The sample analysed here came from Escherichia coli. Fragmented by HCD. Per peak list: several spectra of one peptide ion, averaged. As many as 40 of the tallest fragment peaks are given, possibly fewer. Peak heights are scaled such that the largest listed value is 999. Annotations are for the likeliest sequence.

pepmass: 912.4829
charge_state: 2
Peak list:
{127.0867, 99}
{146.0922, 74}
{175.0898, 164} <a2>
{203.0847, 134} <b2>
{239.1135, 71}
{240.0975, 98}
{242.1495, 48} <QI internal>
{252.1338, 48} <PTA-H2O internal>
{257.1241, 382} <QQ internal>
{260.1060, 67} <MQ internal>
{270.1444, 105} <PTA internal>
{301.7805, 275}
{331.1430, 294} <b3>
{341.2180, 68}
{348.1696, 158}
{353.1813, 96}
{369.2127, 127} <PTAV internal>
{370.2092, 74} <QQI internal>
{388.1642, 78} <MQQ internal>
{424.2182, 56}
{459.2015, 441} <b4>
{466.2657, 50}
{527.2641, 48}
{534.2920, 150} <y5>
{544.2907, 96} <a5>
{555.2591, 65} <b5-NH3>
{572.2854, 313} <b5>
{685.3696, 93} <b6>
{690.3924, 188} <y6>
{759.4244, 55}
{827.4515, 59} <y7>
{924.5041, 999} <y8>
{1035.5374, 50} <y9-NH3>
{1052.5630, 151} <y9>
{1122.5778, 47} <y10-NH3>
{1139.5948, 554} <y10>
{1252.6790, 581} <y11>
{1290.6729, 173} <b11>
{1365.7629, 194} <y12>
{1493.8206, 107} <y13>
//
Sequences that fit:
- AMQQILSQPHRPTAVF	secure
Formula: C81H130N24O22S
Calculated monoisotopic mass: 1822.9512 Da
Bonds covered: 10 of 15
Order not fixed by the main ion series: A1-M2, P12-F16